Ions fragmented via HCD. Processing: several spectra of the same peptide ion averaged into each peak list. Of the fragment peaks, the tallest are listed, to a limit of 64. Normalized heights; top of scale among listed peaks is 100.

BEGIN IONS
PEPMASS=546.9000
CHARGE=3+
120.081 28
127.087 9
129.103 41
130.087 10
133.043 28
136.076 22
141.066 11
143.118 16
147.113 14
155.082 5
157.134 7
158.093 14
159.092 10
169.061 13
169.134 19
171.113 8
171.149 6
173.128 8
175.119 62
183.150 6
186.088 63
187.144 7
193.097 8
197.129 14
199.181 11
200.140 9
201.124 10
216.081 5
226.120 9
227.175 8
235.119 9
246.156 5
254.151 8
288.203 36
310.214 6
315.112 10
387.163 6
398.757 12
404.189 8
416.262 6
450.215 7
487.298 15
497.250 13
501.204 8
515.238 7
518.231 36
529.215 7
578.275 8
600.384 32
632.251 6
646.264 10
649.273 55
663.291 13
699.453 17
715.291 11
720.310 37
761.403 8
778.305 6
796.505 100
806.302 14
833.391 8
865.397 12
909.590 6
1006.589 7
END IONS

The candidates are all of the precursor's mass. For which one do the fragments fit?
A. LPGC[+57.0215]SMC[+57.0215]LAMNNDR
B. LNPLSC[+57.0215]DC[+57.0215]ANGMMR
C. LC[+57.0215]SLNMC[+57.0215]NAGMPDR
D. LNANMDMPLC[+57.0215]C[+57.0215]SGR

LPGC[+57.0215]SMC[+57.0215]LAMNNDR (A). Matching b and y ions: 8 for A, 1 for B, 2 for C and 1 for D.

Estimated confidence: firm, 99%
Peaks accounted for: 133.043 = immonium C(cam), 158.093 = y1-NH3, 175.119 = y1, 183.150 = a2, 315.112 = internal-PGC[+57.0215], 387.163 = y3-NH3, 404.189 = y3, 501.204 = y4-NH3, 518.231 = y4, 632.251 = y5-NH3, 646.264 = b6, 649.273 = y5, 720.310 = y6, 778.305 = a7, 806.302 = b7, 833.391 = y7